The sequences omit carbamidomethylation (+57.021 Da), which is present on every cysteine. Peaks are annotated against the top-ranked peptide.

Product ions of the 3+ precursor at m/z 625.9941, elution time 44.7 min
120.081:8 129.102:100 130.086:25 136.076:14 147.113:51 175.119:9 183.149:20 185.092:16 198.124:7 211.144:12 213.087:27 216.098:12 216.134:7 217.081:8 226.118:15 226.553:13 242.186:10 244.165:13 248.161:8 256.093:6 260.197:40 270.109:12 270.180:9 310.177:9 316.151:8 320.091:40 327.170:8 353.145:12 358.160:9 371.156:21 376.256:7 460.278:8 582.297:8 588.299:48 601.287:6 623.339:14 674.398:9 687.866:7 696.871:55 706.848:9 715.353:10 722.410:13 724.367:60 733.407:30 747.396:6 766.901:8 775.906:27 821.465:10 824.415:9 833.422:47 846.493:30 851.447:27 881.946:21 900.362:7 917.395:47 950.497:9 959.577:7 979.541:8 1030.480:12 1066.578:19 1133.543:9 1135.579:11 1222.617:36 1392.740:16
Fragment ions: y1 +K = 147.113 | y2 +I = 260.197 | y4 +AE = 460.278 | y5 +Y = 623.339 | y6 +V = 722.410 | y7 +E = 851.447 | y8 +K = 979.541 | y9 +S = 1066.578 | y12 +PTQ = 1392.740 | y12(2+) = 696.871 | y13(2+) +T = 747.396 | y14(2+) +G = 775.906 | y15(2+) +D = 833.422 | y16(2+) +P = 881.946 | y16(3+) = 588.299 | b2 +LP = 211.144 | y1-H2O = 129.102 | y1-NH3 = 130.086 | y2-H2O = 242.186 | y12-H2O(2+) = 687.866 | y14-H2O(2+) = 766.901 | y15-H2O(2+) = 824.415 | a2 = 183.149 | int. PDG = 270.109 | int. PDGT = 371.156 | immonium Y = 136.076
ID: LPDGTPTQSKEVYAEIK
Match confidence: near certain, 99%
Alternatives: -
Molecular formula: C83H134N20O29; Error: -1.1 ppm; Protein: 3-keto-5-aminohexanoate cleavage protein (Ferpe_0539, H9UAY4); Taxon: Fervidobacterium pennivorans

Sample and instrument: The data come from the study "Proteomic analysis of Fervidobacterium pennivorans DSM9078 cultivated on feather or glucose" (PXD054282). Source organism: Fervidobacterium pennivorans DSM 9078. Sample details: strain: DSM 9078; genome: CP003260. The digesting enzyme was trypsin. The peptides were measured on Orbitrap Exploris 480.